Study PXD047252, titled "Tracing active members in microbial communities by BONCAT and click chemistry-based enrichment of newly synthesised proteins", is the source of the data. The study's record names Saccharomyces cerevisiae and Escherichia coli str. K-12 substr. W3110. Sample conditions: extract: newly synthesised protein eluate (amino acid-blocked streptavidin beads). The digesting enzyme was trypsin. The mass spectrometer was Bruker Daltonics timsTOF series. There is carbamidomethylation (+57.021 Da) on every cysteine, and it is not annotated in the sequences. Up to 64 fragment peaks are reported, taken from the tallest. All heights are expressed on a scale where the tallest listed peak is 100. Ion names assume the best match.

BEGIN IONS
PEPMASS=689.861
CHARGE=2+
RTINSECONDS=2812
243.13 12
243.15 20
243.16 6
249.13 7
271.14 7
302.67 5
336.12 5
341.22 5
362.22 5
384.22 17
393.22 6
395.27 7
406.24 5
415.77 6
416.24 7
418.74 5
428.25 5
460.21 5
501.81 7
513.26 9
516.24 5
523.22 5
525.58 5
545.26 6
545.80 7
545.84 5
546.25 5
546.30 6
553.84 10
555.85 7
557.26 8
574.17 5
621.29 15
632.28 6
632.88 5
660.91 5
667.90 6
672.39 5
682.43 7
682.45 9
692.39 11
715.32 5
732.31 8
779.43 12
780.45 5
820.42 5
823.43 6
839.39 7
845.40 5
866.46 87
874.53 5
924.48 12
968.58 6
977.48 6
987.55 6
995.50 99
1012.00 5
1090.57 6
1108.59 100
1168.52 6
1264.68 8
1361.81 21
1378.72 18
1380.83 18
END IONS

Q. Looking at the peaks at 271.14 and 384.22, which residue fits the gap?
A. The distance between the peaks is 113.08, which fits the residue mass of leucine or isoleucine (L/I), 113.08.

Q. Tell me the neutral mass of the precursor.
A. It is 1377.707 Da, since (m/z − 1.00728) × 2 gives that value.

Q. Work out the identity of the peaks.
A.
mz,ion
692.39,y6
779.43,y7
866.46,y8
995.50,y9
1108.59,y10
1264.68,y12
271.14,b3
384.22,b4
513.26,b5
428.25,y4-H2O
977.48,y9-H2O
1090.57,y10-H2O
243.15,a3
243.13,int LE

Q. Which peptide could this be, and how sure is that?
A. {"[Carbamyl]-AGVLESSFVAEVK": "probable, 85%"}